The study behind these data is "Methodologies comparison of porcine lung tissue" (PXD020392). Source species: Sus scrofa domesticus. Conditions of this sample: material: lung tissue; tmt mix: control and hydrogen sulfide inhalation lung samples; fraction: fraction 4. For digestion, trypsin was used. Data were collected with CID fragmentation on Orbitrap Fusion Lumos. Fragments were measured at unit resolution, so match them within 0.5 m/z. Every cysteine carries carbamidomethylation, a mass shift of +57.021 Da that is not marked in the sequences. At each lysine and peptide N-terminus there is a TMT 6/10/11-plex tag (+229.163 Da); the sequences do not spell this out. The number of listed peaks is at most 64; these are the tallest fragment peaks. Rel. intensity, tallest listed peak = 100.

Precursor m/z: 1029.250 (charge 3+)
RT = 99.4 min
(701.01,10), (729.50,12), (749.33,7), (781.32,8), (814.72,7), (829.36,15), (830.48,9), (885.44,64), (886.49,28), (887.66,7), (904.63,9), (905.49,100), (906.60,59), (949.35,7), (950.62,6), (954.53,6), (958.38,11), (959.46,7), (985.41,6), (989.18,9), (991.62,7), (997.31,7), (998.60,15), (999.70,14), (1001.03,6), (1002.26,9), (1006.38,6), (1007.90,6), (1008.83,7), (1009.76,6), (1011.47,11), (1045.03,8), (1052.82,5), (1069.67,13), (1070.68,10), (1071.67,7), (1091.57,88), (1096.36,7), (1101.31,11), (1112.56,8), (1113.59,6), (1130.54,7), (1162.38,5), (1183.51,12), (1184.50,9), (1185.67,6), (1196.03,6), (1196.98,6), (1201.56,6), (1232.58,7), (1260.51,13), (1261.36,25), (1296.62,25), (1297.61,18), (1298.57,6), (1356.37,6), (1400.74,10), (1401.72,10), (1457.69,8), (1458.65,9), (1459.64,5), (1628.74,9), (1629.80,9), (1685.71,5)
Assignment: SYAVVGVPPDIMGIGPAYAIPVALEK - 0.90
PTMs: only the fixed ones; Molecular formula: C139[13C]8H235N29[15N]2O38S; Calculated monoisotopic mass: 3084.7339 Da; Backbone bonds with an ion: 8 of 25; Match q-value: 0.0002; Neutral mass: 3084.728 Da; Stretches of unproven order: S1-V7, P8-M12, G13-I14, P16-A17, P21-K26
Fragment annotation:
(701.01,10) [y11^2], (729.50,12) [y12^2], (749.33,7) [?], (781.32,8) [?], (814.72,7) [?], (829.36,15) [?], (830.48,9) [?], (885.44,64) [y6], (886.49,28) [y6 iso1], (887.66,7) [?], (904.63,9) [?], (905.49,100) [b7], (906.60,59) [b7 iso1], (949.35,7) [?], (950.62,6) [?], (954.53,6) [?], (958.38,11) [?], (959.46,7) [?], (985.41,6) [?], (989.18,9) [?], (991.62,7) [?], (997.31,7) [?], (998.60,15) [y7], (999.70,14) [?], (1001.03,6) [?], (1002.26,9) [?], (1006.38,6) [?], (1007.90,6) [?], (1008.83,7) [?], (1009.76,6) [?], (1011.47,11) [?], (1045.03,8) [?], (1052.82,5) [?], (1069.67,13) [y8], (1070.68,10) [y8 iso1], (1071.67,7) [?], (1091.57,88) [y19^2], (1096.36,7) [?], (1101.31,11) [b20^2], (1112.56,8) [?], (1113.59,6) [?], (1130.54,7) [?], (1162.38,5) [?], (1183.51,12) [?], (1184.50,9) [?], (1185.67,6) [?], (1196.03,6) [?], (1196.98,6) [?], (1201.56,6) [?], (1232.58,7) [y9], (1260.51,13) [?], (1261.36,25) [?], (1296.62,25) [?], (1297.61,18) [?], (1298.57,6) [?], (1356.37,6) [?], (1400.74,10) [y11], (1401.72,10) [y11 iso1], (1457.69,8) [y12], (1458.65,9) [b12], (1459.64,5) [b12 iso1], (1628.74,9) [b14], (1629.80,9) [b14 iso1], (1685.71,5) [b15]